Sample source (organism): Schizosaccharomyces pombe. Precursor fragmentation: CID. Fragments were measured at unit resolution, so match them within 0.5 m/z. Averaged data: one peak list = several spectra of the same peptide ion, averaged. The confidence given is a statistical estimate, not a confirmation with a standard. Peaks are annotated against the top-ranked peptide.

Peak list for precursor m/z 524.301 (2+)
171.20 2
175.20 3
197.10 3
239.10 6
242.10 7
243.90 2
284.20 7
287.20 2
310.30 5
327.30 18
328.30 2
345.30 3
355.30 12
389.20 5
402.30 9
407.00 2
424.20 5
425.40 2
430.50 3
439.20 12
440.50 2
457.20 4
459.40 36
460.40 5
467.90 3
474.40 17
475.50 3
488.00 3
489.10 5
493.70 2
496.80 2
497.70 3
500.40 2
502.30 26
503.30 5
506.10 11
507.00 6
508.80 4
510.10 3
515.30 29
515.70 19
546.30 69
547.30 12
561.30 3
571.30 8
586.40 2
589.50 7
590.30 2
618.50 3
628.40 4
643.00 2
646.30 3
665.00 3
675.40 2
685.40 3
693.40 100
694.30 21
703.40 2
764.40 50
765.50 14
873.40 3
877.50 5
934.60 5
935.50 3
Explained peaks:
b2	171.20
y1	175.20
b3	284.20
a4 or y3-H2O	327.30
y3	345.30
b4	355.30
y4	402.30
y9^2	439.20
y5	459.40
y5 M+1	460.40
a5	474.40
b5	502.30
b5 M+1	503.30
precursor-H2O^2	515.30
y6	546.30
y6 M+1	547.30
b6-H2O	571.30
b6	589.50
b7-H2O	628.40
b7	646.30
b8-H2O	685.40
y7	693.40
y7 M+1	694.30
b8	703.40
y8	764.40
y8 M+1	765.50
y9	877.50
y10	934.60
y10 M+1	935.50
Peptide call: LGLAFSGGGLR - 0.80 / LGIAFSGGGLR - 0.20
I/L variants: identical fragment masses.